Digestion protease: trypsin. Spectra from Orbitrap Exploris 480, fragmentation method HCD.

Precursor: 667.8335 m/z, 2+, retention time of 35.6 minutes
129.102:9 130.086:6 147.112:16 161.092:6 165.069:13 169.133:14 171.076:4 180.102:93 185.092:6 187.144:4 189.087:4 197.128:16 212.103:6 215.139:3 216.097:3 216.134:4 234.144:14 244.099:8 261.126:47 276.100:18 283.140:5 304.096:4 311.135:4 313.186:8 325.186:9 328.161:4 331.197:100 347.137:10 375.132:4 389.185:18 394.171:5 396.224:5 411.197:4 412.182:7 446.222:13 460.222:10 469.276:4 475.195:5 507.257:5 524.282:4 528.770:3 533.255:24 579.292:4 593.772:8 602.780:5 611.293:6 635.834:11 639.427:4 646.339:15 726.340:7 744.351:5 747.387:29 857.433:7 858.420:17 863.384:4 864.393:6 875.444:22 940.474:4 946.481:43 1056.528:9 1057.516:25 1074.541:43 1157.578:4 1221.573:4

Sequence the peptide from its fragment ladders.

The precursor ion at m/z 667.8335 carries charge 2+, so its neutral mass is 1333.652 Da.

y ladder, read from the C-terminal end, beginning with water plus a proton (19.018):
y1 147.112: +128.094 = K
y2 234.144: +87.032 = S
y3 331.197: +97.053 = P
y4 446.222: +115.025 = D
y5 533.255: +87.033 = S
y6 646.339: +113.084 = L/I
y7 747.387: +101.048 = T
y8 875.444: +128.057 = Q
y9 946.481: +71.037 = A
y10 1074.541: +128.060 = Q
y11 1221.573: +147.032 = M(+15.99)
Beyond the last y ion, up to the whole peptide (MH+): 113.09 = L/I

b ions read from the N-terminal end; the starting point is a proton (1.007):
b2 261.126: +260.119 = perhaps L/I + M(+15.99), or P + Y (order unknown)
b3 389.185: +128.059 = Q
b4 460.222: +71.037 = A

The assignment is IM(+15.99)QAQTLSDPSK, and calculation gives its mass as 1333.655 Da. Caveat: nothing in these steps tells L from I.

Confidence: firm
Assigned peaks: 129.102 -> y1-H2O, 130.086 -> y1-NH3, 147.112 -> y1, 185.092 -> int(PS), 187.144 -> int(TL-CO), 197.128 -> b2-CH4SO, 215.139 -> int(TL), 216.134 -> y2-H2O, 234.144 -> y2, 261.126 -> b2, 276.100 -> int(M(+15.99)Q), 313.186 -> y3-H2O, 325.186 -> b3-CH4SO, 328.161 -> int(QAQ), 331.197 -> y3, 347.137 -> int(M(+15.99)QA), 389.185 -> b3, 396.224 -> b4-CH4SO, 446.222 -> y4, 460.222 -> b4, 475.195 -> int(M(+15.99)QAQ), 524.282 -> b5-CH4SO, 528.770 -> y10-H2O++, 533.255 -> y5, 579.292 -> y11-CH4SO++, 602.780 -> y11-NH3++, 611.293 -> y11++, 635.834 -> prec-CH4SO++, 646.339 -> y6, 747.387 -> y7, 857.433 -> y8-H2O, 858.420 -> y8-NH3, 875.444 -> y8, 940.474 -> b9-CH4SO, 946.481 -> y9, 1056.528 -> y10-H2O, 1057.516 -> y10-NH3, 1074.541 -> y10, 1157.578 -> y11-CH4SO, 1221.573 -> y11